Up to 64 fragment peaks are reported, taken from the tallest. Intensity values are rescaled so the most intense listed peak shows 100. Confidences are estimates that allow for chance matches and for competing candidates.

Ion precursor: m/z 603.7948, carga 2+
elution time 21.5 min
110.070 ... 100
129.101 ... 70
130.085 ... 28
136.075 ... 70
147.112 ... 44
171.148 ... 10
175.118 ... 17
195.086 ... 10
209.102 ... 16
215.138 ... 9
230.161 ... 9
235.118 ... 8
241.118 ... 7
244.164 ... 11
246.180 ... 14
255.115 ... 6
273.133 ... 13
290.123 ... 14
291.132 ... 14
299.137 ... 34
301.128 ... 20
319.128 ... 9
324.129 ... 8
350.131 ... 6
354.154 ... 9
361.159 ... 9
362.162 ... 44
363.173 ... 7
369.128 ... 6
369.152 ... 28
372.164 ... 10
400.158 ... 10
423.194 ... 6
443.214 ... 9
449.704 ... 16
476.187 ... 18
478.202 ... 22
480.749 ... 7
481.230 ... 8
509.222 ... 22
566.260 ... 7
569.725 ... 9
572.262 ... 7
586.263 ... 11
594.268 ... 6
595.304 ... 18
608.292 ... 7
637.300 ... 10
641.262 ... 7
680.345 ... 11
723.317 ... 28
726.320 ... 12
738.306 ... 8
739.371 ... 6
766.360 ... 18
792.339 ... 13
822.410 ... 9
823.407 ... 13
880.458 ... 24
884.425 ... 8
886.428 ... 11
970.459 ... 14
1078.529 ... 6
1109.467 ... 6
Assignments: y1 +K at 147.112; y2 +P at 244.164; y6 at 680.345; y8 +SL at 880.458; y1-18 at 129.101; y1-17 at 130.085; a2 at 299.137; imm. H at 110.070; imm. Y at 136.075
Peptide matches:
  YYSLNHNAPK (90%)
Backbone bonds with an ion: 4 of 9 | Protein match: Threonine synthase (Fjoh_2573, A5FGS5) | Organism: Flavobacterium johnsoniae | Precursor neutral mass: 1205.575 Da

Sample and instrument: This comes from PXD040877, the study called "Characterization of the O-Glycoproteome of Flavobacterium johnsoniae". Sample organism: Flavobacterium johnsoniae UW101. Protein cleavage by trypsin. Acquisition instrument: Orbitrap Fusion Lumos.